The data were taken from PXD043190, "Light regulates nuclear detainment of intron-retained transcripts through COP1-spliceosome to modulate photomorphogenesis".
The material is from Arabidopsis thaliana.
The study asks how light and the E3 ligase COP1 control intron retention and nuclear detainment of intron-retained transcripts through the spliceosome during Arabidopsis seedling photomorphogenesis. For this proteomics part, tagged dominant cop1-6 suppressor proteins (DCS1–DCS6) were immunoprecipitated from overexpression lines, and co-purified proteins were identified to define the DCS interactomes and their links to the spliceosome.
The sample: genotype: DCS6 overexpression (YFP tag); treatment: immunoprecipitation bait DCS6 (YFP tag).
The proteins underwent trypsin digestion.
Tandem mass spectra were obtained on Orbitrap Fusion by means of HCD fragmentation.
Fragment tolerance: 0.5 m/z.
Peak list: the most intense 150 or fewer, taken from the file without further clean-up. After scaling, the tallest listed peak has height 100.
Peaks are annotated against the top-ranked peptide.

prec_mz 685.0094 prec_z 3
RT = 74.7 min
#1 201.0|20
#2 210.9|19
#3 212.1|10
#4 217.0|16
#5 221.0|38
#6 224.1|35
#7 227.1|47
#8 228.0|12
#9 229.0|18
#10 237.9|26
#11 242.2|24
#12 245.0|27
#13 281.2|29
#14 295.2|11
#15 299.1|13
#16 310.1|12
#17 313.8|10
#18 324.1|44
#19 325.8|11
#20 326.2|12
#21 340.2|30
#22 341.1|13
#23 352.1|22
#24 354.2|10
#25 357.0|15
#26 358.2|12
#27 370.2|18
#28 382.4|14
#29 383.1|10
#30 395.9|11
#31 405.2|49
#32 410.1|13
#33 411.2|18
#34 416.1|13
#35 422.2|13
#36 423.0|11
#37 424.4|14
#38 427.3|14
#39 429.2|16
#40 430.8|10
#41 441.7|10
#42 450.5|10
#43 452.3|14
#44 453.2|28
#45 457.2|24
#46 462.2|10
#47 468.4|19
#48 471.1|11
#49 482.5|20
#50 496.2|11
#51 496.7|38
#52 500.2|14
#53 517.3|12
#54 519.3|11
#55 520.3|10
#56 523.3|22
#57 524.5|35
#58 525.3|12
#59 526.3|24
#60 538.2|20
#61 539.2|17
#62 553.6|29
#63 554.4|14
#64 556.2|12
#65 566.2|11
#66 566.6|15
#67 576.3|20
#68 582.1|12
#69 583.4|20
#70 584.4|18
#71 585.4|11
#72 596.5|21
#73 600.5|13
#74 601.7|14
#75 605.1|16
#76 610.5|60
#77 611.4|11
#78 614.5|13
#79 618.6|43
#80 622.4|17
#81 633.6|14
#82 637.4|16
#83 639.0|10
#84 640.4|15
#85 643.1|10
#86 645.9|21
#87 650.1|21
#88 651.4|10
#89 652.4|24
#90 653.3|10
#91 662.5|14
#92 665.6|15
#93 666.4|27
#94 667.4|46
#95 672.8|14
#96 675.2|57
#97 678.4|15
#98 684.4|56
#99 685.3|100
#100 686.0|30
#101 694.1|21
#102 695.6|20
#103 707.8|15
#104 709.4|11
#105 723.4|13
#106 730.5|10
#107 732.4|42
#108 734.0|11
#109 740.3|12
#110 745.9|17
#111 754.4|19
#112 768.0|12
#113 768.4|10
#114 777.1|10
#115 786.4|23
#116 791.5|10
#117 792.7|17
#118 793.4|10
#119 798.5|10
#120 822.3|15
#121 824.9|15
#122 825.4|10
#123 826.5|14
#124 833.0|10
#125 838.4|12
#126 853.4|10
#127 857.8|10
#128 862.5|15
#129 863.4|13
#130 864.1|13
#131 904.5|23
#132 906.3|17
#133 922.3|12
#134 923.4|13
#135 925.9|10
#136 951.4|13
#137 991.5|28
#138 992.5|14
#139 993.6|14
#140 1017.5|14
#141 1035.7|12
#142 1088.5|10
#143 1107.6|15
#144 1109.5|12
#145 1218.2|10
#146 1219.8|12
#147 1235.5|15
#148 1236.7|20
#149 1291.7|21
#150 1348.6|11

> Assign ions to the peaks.
221.0 y2+; 405.2 y4+; 462.2 y5+; 519.3 y6+; 245.0 b2+; 471.1 b4+; 922.3 b8+; 1035.7 b9+; 553.6 b10++; 1235.5 b11+; 618.6 b11++; 1348.6 b12+; 675.2 b12++; 732.4 b13++; 768.0 b14++; 824.9 b16++; 1017.5 b9-H2O+; 217.0 a2+

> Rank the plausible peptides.
EDPELKPILAEIDAGGPSAM (confidence 99%)